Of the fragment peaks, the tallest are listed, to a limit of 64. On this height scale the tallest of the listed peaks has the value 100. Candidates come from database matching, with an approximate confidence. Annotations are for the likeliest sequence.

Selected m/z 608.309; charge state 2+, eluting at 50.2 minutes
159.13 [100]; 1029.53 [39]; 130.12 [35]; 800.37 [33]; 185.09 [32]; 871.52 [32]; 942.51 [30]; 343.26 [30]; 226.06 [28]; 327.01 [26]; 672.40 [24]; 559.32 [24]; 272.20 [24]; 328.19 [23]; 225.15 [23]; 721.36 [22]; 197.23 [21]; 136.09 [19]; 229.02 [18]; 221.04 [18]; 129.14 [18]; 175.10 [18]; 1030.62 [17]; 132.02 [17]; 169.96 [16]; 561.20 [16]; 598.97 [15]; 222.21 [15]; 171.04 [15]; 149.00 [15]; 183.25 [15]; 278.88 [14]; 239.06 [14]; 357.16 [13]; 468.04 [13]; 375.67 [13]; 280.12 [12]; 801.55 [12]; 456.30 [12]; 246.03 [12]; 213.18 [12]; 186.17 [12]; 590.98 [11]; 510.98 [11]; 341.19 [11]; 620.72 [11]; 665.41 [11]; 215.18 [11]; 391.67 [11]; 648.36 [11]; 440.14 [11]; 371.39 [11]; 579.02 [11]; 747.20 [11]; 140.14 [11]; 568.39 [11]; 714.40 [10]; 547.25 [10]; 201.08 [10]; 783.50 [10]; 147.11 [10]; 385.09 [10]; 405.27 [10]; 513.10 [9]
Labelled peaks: 175.10 y1 | 272.20 y2 | 343.26 y3 | 559.32 y5 | 672.40 y6 | 800.37 y7 | 801.55 y7 isotope | 871.52 y8 | 942.51 y9 | 1029.53 y10 | 1030.62 y10 isotope
Putative IDs: {"WSAAQLTDAPR": "99%"}
Calculated monoisotopic mass: 1214.6044 Da; Share of listed intensity explained: 25%; Cleavages seen: 9 of 10; From protein: Putative glutamate--cysteine ligase 2-1 (MSMEG_0836, A0QQQ2); Location: 108-118; Taxon: Mycolicibacterium smegmatis

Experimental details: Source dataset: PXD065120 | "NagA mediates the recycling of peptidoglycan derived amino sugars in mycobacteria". Taxonomy: Mycolicibacterium smegmatis. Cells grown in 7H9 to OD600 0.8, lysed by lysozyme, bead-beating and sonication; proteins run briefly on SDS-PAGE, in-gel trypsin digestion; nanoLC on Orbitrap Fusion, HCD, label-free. Protease for the digest: trypsin. Spectra from Orbitrap Fusion. Fragments were measured at unit resolution, so match them within 0.5 m/z.